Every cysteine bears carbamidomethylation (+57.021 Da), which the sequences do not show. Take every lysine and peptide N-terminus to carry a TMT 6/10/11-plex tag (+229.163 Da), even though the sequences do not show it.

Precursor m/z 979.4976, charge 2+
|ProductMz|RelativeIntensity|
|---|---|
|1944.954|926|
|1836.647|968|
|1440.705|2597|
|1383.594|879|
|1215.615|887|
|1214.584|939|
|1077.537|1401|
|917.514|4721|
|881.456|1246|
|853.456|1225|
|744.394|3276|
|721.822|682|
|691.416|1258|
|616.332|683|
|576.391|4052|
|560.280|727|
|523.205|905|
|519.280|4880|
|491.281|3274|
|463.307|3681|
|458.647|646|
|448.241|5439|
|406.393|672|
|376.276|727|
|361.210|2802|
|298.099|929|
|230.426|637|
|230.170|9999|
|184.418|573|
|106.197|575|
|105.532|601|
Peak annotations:
376.276 → y1 +K
463.307 → y2 +S
576.391 → y3 +I
691.416 → y4 +D
917.514 → y6 +PE
1077.537 → y7 +C
361.210 → b1 +M
448.241 → b2 +S
519.280 → b3 +A
616.332 → b4 +P
744.394 → b5 +Q
881.456 → b6 +H
491.281 → a3
853.456 → a6
298.099 → internal HC
523.205 → internal PQHC
230.170 → tag ion
Sequence: MSAPQHCPEDISK (firm)
Mods: only the fixed ones
Calculated monoisotopic mass: 1956.9803 Da
Mass error: +0.2 ppm
Explained intensity: 80%
Taxon: Homo sapiens
Neutral mass: 1956.981 Da
Stretches of unproven order: P8-E9

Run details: Sample origin: Homo sapiens. Sample details: material: lysate mix of HEK293, K-562, HepG2 cells and placenta; method: kinobeads pull-down, TMT labelled. Proteolysis was carried out with trypsin.